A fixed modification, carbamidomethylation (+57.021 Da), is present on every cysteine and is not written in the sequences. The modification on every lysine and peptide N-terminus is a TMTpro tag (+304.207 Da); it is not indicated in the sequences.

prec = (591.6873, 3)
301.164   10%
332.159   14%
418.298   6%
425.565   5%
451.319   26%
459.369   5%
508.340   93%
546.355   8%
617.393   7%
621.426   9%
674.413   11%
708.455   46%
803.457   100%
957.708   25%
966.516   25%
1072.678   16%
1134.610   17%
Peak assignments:
m/z 451.319: y1
m/z 508.340: y2
m/z 621.426: y3
m/z 708.455: y4
m/z 418.298: b1
m/z 546.355: b2
m/z 617.393: b3
m/z 674.413: b4
m/z 803.457: b5
m/z 966.516: b6
m/z 1134.610: b8-H2O
Rank 1: LQAGEYVSLGK (90%)
Formula: C68[13C]14H135N15[15N]4O23
Matched intensity: 82%
Precursor neutral mass: 1772.040 Da
Residues the ladder does not order: none

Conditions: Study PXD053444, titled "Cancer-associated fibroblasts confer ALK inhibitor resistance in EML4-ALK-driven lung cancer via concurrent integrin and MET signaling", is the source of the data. Species sampled: Homo sapiens. Sample conditions: run type: fraction series; extract: whole proteome (no phospho-enrichment); tmt channels: vehicle (DMSO) or ALK inhibitor (AL1), monoculture or coculture with fibroblasts, 4 replicates each; fraction: 19. The proteins underwent trypsin digestion. Instrument used: Q Exactive.